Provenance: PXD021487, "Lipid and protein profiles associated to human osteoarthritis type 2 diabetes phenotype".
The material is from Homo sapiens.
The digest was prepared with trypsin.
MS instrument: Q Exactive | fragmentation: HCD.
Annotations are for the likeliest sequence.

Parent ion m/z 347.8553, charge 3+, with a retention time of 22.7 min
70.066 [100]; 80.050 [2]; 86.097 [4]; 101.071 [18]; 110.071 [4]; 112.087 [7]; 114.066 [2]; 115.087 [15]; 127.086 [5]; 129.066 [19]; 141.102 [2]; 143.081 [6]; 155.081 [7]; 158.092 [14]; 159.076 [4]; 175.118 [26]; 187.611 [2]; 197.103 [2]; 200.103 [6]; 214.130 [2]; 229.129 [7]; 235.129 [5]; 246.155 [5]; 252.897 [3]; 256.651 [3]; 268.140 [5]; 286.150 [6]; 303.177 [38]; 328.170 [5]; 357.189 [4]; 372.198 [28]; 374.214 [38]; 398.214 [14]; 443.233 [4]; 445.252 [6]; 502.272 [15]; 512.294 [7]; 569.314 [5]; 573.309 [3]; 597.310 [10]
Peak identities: Imm-P at 70.066 | int AG-CO at 101.071 | Imm-R-NH3 at 112.087 | int AA-CO at 115.087 | int GP-CO at 127.086 | int AG at 129.066 | int AA at 143.081 | int GP at 155.081 | b3^2 at 158.092 | int TG at 159.076 | y1 at 175.118 | y4^2 at 187.611 | b2-NH3 at 197.103 | int AGA at 200.103 | b2 at 214.130 | y2-NH3 at 229.129 | b5^2 at 235.129 | y2 at 246.155 | y3-NH3 at 286.150 | y3 at 303.177 | y4-NH3 at 357.189 | b4 at 372.198 | y4 at 374.214 | y5 at 445.252 | y6 at 502.272 | a7 at 569.314 | y7 at 573.309 | b7 at 597.310
Interpretation: GRTGPAGAAGAR (very high, 99%)
Modified residues: none
Monoisotopic mass: 1040.5475 Da
Intensity explained: 88%
Cleavages seen: 10 of 11
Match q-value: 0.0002
Protein: Collagen alpha-1(II) chain (COL2A1, P02458)
Protein positions: 333-344
Neutral mass: 1040.544 Da